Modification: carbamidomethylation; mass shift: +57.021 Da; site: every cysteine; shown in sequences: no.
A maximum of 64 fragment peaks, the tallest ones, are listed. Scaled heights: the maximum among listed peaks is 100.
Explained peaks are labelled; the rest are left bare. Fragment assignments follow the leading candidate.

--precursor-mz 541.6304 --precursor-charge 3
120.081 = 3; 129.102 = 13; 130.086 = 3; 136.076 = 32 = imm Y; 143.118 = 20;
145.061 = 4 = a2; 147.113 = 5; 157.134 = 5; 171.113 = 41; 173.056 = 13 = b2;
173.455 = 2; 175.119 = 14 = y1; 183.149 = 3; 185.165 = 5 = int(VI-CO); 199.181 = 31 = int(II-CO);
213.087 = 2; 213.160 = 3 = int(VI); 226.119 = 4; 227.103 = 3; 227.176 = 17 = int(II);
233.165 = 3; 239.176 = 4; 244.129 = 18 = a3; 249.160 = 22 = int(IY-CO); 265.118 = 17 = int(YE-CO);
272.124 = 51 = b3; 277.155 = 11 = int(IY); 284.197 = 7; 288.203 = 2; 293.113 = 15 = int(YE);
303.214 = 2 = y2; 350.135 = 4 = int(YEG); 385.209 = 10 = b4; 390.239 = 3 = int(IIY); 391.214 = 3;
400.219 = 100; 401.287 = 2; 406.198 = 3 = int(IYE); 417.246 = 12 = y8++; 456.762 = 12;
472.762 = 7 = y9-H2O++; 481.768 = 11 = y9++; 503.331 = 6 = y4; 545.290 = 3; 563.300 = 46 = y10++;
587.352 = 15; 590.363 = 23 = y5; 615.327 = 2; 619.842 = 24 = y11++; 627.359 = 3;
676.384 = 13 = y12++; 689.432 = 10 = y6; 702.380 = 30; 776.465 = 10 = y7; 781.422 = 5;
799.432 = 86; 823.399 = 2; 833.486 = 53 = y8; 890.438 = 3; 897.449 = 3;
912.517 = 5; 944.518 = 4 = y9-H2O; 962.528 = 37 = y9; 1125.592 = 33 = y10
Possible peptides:
* DGVIIYEGSVSSLKR (confidence 99%)
Modifications: none
Molecular formula: C71H119N19O24
Calculated mass: 1621.8675 Da
Intensity explained: 59%
Bonds covered: 12 of 14
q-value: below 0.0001
Neutral mass: 1621.869 Da
Order not fixed by the main ion series: D1-G2, S12-L13

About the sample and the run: Species listed for the study: Sulfurospirillum multivorans and Sulfurospirillum cavolei NBRC 109482. Experimental condition: material: cells; extract: crude extract, short SDS gel cleanup. For digestion, trypsin was used. Tandem mass spectra were obtained on Orbitrap Fusion by means of HCD fragmentation.